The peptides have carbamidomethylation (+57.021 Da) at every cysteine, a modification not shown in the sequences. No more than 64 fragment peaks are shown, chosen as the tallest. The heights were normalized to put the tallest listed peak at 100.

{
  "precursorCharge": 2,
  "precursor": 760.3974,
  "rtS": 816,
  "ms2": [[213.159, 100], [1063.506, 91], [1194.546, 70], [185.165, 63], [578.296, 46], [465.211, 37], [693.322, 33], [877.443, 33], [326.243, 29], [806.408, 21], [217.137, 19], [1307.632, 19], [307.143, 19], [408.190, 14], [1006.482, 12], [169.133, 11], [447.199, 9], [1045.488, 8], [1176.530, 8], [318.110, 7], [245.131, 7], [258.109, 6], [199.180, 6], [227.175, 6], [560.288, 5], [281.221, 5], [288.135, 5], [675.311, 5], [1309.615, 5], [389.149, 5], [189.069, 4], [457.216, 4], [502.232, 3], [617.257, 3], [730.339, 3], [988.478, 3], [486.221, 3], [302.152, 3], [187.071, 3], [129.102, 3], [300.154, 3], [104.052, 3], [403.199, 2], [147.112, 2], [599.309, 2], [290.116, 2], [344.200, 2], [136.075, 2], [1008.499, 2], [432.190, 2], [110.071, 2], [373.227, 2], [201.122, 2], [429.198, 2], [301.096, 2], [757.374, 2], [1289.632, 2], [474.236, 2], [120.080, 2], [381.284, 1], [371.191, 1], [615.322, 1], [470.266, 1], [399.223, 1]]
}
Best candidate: VLIMGEALDLGTCK
Assignment confidence: confident
Mods: only the fixed ones | Molecular formula: C65H114N16O21S2 | Intensity explained: 91% | Cleavages seen: 12 of 13 | Measured neutral mass: 1518.780 Da | Order taken from the database: V1-L2
Peak annotations: 104.052 (imm M) | 129.102 (y1-H2O) | 147.112 (y1) | 185.165 (a2) | 187.071 (internal GE) | 189.069 (internal MG) | 199.180 (internal LI-CO) | 213.159 (b2) | 217.137 (internal IM-CO) | 227.175 (internal LI) | 245.131 (internal IM) | 258.109 (internal GEA) | 290.116 (y2-NH3) | 300.154 (internal ALD) | 302.152 (internal IMG) | 307.143 (y2) | 318.110 (internal MGE) | 326.243 (b3) | 371.191 (internal GEAL) | 389.149 (internal MGEA) | 399.223 (internal LDLG) | 408.190 (y3) | 429.198 (internal EALD) | 432.190 (internal LGTC) | 447.199 (y4-H2O) | 465.211 (y4) | 560.288 (y5-H2O) | 578.296 (y5) | 675.311 (y6-H2O) | 693.322 (y6) | 806.408 (y7) | 877.443 (y8) | 988.478 (y9-H2O) | 1006.482 (y9) | 1045.488 (y10-H2O) | 1063.506 (y10) | 1176.530 (y11-H2O) | 1194.546 (y11) | 1289.632 (y12-H2O) | 1307.632 (y12)

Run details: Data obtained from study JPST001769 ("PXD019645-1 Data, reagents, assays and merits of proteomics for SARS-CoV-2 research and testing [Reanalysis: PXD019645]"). Digestion enzyme: trypsin. MS/MS acquired on Orbitrap Fusion Lumos.